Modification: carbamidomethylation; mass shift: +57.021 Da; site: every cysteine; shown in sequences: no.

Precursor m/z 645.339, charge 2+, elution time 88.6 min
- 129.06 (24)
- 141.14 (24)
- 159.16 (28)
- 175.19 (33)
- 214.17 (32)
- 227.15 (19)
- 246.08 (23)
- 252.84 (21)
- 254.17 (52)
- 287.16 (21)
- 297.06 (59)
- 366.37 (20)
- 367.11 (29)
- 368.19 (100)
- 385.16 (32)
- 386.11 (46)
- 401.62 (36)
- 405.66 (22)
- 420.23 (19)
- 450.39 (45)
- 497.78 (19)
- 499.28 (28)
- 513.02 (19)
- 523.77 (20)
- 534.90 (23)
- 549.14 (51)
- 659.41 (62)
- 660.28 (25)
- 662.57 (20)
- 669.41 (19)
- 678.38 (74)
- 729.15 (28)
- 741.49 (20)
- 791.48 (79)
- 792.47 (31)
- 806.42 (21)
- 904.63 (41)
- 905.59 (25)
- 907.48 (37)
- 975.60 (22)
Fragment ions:
mz,ion
175.19,y1+
214.17,b2+
287.16,a3+
297.06,b3-H2O+
368.19,b4-H2O+
386.11,b4+
420.23,y4+
499.28,b5+
549.14,y5+
678.38,y6+
741.49,b7+
791.48,y7+
792.47,y7+ M+1
904.63,y8+
905.59,y8+ M+1
975.60,y9+
Matches:
1. [Carbamyl]-AVTALIEEGTSR [highly likely, 85%]
Modified residues: carbamylation on the N-terminus; Intensity explained: 50%; Organism: Methylorubrum extorquens

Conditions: Sample from Methylorubrum extorquens PA1. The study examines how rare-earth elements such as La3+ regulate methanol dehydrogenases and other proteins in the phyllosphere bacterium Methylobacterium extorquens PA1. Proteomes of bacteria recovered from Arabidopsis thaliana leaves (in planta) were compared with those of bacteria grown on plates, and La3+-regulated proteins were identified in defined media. Conditions of this sample: strain: PA1; material: bacterial cells. Protease used: trypsin. Setup: Orbitrap Fusion, HCD. Low-resolution MS/MS; allow 0.5 m/z on fragment masses.